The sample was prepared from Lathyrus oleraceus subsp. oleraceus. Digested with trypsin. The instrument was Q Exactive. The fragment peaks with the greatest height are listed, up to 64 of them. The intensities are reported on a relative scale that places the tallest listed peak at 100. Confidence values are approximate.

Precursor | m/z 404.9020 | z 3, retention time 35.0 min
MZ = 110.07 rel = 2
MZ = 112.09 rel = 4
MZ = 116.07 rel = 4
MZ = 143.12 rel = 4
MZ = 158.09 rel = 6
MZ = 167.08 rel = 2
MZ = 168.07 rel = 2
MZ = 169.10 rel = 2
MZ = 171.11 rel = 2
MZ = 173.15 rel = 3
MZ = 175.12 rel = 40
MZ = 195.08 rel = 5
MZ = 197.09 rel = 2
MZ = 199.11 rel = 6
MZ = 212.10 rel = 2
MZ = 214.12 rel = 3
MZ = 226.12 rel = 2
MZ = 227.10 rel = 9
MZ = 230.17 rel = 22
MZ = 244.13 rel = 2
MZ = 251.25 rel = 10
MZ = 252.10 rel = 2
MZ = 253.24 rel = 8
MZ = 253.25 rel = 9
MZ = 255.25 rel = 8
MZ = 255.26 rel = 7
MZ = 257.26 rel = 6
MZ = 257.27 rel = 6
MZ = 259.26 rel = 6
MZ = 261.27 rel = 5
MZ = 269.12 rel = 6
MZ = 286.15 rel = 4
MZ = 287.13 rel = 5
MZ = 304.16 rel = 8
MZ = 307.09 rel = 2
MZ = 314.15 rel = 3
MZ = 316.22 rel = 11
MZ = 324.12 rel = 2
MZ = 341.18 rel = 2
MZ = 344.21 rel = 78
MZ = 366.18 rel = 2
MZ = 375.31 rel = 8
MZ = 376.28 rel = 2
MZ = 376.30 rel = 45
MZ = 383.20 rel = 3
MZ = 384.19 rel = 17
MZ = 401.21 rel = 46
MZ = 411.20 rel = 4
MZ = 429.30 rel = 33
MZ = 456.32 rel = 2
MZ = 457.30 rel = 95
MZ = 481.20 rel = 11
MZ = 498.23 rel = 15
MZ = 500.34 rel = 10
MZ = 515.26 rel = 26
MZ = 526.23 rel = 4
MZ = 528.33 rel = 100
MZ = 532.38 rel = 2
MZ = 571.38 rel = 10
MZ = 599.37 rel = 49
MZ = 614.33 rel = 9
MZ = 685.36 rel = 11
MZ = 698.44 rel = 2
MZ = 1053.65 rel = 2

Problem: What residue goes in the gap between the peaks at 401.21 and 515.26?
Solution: The spacing comes out at 114.05. That corresponds to asparagine (N), residue mass 114.04.

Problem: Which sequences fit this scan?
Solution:
* [+229.1629]-NLAAVNPER | confident

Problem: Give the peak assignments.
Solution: 112.09 [immonium R-NH3] | 143.12 [internal AV-CO] | 158.09 [y1-NH3] | 171.11 [internal AV] | 175.12 [y1] | 199.11 [internal PE-CO] | 212.10 [internal NP] | 214.12 [internal VN] | 227.10 [internal PE] | 230.17 [intact tag] | 286.15 [y2-H2O] | 287.13 [y2-NH3] | 304.16 [y2] | 316.22 [a1] | 344.21 [b1] | 383.20 [y3-H2O] | 384.19 [y3-NH3] | 401.21 [y3] | 429.30 [a2] | 457.30 [b2] | 498.23 [y4-NH3] | 500.34 [a3] | 515.26 [y4] | 528.33 [b3] | 571.38 [a4] | 599.37 [b4] | 614.33 [y5] | 685.36 [y6] | 698.44 [b5]

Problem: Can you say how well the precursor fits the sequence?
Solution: Theoretical m/z 404.9015; mass error +1.4 ppm.